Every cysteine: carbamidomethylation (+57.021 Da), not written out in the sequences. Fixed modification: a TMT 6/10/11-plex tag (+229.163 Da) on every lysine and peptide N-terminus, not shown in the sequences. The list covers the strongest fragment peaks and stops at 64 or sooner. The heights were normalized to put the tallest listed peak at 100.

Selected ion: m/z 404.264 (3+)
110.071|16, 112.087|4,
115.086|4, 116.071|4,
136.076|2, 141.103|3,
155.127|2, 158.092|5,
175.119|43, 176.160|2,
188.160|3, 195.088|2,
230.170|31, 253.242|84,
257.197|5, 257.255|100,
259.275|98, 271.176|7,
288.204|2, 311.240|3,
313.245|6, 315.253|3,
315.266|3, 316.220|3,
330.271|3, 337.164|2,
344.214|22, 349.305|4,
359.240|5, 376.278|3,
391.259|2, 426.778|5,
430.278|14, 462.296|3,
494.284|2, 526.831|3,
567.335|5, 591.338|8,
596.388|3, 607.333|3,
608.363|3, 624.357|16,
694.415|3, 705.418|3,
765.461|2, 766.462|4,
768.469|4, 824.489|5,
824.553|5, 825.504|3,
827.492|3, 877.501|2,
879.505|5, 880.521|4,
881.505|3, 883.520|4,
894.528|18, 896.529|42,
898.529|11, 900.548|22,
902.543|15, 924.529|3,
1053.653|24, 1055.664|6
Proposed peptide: KGHAAIR (confidence 0.99)
Modified residues: only the fixed ones
Theoretical neutral mass: 1209.7712 Da
Bonds covered: 6 of 6
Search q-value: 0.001
Species: Mytilus galloprovincialis
Order not fixed by the main ion series: none
Fragment matches: 175.119 -> y1+; 230.170 -> intact tag; 624.357 -> y6+; 110.071 -> immonium H; 430.278 -> y4+; 271.176 -> y2-NH3+; 567.335 -> y5+; 158.092 -> y1-NH3+; 426.778 -> b4++; 359.240 -> y3+; 112.087 -> immonium R-NH3; 462.296 -> b5++; 607.333 -> y6-NH3+; 288.204 -> y2+; 391.259 -> b3++

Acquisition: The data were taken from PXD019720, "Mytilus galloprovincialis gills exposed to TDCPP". The sample comes from Mytilus galloprovincialis. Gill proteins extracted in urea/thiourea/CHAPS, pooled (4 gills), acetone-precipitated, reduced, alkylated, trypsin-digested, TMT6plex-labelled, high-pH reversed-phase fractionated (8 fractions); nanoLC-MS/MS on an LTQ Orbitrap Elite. Recorded for this sample: run type: fraction series; material: gills; mixed conditions: control, solvent control (acetone) and TDCPP 10 µg/L at 7 and 28 days; extract: high pH reversed-phase peptide fraction; fraction: fraction 7. The proteins had been digested by trypsin. Instrument: LTQ Orbitrap Elite.